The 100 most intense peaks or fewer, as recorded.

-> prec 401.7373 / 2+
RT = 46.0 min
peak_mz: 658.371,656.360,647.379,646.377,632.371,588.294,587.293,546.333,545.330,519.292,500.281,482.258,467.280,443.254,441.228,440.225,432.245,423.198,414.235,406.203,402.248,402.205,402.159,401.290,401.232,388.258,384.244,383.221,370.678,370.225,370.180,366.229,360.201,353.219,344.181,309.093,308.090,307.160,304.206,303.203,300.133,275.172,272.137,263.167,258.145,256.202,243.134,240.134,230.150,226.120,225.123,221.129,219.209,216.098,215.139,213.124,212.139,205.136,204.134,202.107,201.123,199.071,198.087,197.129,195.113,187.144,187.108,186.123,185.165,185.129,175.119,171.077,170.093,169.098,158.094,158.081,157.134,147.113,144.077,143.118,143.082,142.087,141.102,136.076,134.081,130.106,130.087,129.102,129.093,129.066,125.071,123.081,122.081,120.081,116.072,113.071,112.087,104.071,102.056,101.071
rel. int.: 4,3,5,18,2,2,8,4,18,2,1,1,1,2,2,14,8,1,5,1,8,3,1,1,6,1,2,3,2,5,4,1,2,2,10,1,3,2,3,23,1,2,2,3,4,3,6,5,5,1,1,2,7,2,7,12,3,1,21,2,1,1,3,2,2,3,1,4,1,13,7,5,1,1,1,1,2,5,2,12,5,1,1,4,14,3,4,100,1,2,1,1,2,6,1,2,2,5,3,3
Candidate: [+57.0215]-VTLEVGK
How sure: strong, 90%
Modifications: carbamidomethylation on the N-terminus
Chemical formula: C35H63N9O12
Intensity explained: 54%
Backbone bonds with an ion: 6 of 6
Species: Homo sapiens
Order not shown by the fragments: none
Annotation:
102.056: Imm-E
129.102: a1
130.087: y1-NH3
130.106: a1 iso1
147.113: y1
186.123: y2-H2O
187.108: y2-NH3
187.144: internal TL-CO
197.129: internal TL-H2O
204.134: y2
205.136: y2 iso1
215.139: internal TL
225.123: internal LE-H2O
230.150: a2
240.134: b2-H2O
243.134: internal LE
258.145: b2
303.203: y3
304.206: y3 iso1
344.181: internal TLE
353.219: b3-H2O
414.235: y4-H2O
432.245: y4
482.258: b4-H2O
545.330: y5
546.333: y5 iso1
646.377: y6
647.379: y6 iso1
656.360: b6

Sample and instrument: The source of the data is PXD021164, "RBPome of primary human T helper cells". Taxon: Homo sapiens. The sample: material: CD4+ T helper cells (TH0 culture); treatment: UV crosslinking; extract: oligo-dT RNA interactome capture eluate, RNase treated. The sample was digested using trypsin. MS/MS on Q Exactive HF, fragmentation by HCD.